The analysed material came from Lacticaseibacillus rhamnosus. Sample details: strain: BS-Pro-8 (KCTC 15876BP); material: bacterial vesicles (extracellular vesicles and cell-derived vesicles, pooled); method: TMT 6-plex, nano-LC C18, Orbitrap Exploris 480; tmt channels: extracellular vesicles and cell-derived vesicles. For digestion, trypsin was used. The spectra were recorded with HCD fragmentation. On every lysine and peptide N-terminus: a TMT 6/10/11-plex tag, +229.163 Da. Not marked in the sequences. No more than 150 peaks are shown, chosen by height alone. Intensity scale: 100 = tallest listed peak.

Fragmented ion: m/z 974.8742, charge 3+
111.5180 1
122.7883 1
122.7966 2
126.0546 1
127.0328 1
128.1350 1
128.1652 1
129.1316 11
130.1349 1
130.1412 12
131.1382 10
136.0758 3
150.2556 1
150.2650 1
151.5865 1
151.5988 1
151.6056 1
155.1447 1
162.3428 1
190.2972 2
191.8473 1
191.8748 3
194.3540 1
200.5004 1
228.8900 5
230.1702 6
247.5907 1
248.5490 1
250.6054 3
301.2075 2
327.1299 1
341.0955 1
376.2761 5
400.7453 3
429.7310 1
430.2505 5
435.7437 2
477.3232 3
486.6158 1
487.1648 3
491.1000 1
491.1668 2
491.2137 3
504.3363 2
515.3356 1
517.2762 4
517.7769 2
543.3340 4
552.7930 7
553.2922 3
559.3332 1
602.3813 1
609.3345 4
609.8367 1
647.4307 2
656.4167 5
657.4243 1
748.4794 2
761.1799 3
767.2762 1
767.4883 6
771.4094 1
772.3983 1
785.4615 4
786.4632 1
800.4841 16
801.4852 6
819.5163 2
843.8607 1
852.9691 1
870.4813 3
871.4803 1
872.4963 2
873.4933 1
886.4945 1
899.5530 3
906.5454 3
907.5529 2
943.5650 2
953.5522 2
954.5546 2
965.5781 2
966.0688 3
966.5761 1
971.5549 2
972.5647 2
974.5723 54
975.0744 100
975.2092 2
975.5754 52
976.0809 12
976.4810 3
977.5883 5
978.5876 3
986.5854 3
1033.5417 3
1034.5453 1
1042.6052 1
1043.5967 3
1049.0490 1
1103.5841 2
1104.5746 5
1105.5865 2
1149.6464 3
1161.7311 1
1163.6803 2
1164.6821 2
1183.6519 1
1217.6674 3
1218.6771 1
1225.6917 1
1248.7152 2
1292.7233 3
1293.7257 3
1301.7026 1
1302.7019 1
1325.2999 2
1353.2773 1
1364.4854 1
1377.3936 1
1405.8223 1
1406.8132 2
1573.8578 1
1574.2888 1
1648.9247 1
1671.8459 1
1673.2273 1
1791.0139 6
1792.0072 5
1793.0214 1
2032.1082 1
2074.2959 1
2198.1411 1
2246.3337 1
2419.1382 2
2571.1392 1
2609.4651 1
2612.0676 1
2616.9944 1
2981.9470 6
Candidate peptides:
1. TN[Deamidated]LPDVYAIGDATLVYSVPAQQK (confidence 95%)
Monoisotopic mass: 2921.5792 Da
Precursor mass error: +7.4 ppm
Matched intensity: 20%
Bonds covered: 14 of 22
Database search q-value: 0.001
Neutral mass: 2921.601 Da
Annotated peaks: 376.2761 (y(1) +K); 504.3363 (y(2) +Q); 800.4841 (y(5) +PAQ); 400.7453 (y(5)++); 899.5530 (y(6) +V); 986.5854 (y(7) +S); 1149.6464 (y(8) +Y); 1248.7152 (y(9) +V); 1648.9247 (y(13)); 559.3332 (b(3) +TN[Deamidated]L); 771.4094 (b(5) +PD); 870.4813 (b(6) +V); 1033.5417 (b(7) +Y); 1104.5746 (b(8) +A); 1217.6674 (b(9) +I); 136.0758 (immonium Y); 230.1702 (cleaved tag); 128.1350 (reporter ion); 129.1316 (reporter ion); 130.1349 (reporter ion); 130.1412 (reporter ion); 131.1382 (reporter ion); 801.4852 (y(5) 13C); 871.4803 (b(6) 13C); 1034.5453 (b(7) 13C); 1105.5865 (b(8) 13C); 1218.6771 (b(9) 13C)